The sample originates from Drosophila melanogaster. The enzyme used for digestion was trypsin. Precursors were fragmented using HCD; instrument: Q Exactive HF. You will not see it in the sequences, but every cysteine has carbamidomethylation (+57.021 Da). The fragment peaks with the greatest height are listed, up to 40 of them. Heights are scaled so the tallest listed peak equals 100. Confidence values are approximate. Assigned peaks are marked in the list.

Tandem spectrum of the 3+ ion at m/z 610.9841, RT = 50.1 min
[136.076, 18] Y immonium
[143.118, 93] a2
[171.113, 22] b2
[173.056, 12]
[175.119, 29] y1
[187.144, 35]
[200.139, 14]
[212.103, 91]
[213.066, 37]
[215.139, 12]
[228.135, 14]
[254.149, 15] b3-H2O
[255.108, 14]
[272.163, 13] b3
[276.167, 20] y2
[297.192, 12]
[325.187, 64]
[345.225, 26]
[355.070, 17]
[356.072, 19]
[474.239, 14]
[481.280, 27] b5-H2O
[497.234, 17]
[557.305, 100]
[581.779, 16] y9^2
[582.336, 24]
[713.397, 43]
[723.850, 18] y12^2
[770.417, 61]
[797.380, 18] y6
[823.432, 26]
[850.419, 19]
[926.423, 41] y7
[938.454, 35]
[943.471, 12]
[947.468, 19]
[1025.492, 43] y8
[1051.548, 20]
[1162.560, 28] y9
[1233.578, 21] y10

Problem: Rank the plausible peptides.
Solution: GITINVAHVEYQTETR
Confidence in the match: secure, 99%

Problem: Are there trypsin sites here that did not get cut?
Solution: None were missed.